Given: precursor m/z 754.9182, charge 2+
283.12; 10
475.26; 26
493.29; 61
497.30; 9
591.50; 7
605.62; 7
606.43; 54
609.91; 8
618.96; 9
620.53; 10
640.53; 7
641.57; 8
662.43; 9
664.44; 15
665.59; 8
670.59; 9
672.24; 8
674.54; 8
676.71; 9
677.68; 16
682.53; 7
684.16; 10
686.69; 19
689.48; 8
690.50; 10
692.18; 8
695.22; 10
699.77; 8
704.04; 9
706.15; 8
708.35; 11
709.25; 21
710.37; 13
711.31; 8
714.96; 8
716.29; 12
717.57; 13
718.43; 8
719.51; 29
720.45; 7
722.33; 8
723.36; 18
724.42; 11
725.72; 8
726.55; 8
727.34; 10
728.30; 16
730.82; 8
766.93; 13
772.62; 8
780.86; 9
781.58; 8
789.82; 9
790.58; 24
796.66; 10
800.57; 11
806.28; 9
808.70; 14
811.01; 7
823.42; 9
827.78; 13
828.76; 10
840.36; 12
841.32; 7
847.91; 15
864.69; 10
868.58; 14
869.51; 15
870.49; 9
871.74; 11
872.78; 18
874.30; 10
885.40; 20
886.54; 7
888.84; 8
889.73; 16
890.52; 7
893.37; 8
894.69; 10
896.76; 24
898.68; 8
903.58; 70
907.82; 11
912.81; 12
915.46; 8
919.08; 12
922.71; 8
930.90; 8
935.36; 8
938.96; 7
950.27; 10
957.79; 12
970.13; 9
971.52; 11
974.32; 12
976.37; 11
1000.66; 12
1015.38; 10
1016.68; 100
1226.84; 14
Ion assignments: 283.12: y2, 493.29: y4, 606.43: y5, 620.53: b5, 719.51: y6, 720.45: y6 isotope, 790.58: b7, 889.73: y8, 903.58: b8, 1016.68: b9, 1226.84: b11
Best candidate: MLLMMGLLLPLTY
Conf.: 0.99
Modified residues: none
Molecular formula: C71H121N13O16S3
Theoretical neutral mass: 1507.8216 Da
Neutral mass: 1507.822 Da
Cleavage: one end was not made by the enzyme
Residues whose order the peaks leave open: M1-M5, G6-L7, P10-L11, T12-Y13

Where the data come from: Species listed for the study: Mus musculus and Rattus norvegicus. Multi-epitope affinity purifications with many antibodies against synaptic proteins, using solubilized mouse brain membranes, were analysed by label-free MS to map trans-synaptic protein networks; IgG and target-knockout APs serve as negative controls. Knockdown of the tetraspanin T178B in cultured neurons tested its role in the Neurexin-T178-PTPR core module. Recorded for this sample: material: brain membrane fraction; treatment: affinity purification with anti-NRX1-3; method: Orbitrap Elite, CID top10. The protein sample was treated with trypsin for digestion. Low-resolution MS/MS; allow 0.5 m/z on fragment masses.